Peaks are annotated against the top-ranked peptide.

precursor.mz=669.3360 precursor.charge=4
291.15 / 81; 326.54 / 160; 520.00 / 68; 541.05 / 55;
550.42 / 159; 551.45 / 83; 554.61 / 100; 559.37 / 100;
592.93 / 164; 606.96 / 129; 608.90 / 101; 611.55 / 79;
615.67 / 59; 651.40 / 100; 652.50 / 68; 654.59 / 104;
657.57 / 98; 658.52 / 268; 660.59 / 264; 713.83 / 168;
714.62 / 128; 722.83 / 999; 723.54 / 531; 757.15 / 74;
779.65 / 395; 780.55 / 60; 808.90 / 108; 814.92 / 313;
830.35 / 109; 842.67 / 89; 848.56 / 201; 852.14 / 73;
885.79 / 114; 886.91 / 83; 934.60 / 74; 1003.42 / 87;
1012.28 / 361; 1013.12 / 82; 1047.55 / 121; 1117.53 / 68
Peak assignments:
m/z 608.90: y10++
m/z 658.52: y11++ +V
m/z 722.83: y12++ +E
m/z 520.00: y13+++ +I
m/z 830.35: y14++ +T
m/z 814.92: y20+++
m/z 848.56: y21+++ +T
m/z 615.67: b10++
m/z 1012.28: b17++
m/z 934.60: y8-NH3
m/z 713.83: y12-H2O++
m/z 559.37: b9++ or y9++
m/z 779.65: y13++ or b13++
Call: MTFK(+8)QEENTIEVVR(+10)PSDSK(+8)EDR(+10)
Confidence: 90%
Lower-ranked matches: none
PTMs: a heavy SILAC label on K4, a heavy SILAC label on R14, a heavy SILAC label on K19 and a heavy SILAC label on R22
Chemical formula: C86[13C]24H180N20[15N]12O41S
Theoretical neutral mass: 2673.3154 Da
Mass error: -0.2 ppm
From protein: Large ribosomal subunit protein uL6 (rplF, A6QJ77)
Organism: Staphylococcus aureus
Stretches of unproven order: F3-N8, V13-D17, S18-R22

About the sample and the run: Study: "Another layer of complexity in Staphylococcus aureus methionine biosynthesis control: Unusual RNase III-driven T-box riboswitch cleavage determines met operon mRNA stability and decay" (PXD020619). Organism(s): Staphylococcus aureus subsp. aureus str. Newman. For digestion, trypsin was used. Note that fragmentation was by CID. Low-resolution MS/MS; allow 0.5 m/z on fragment masses.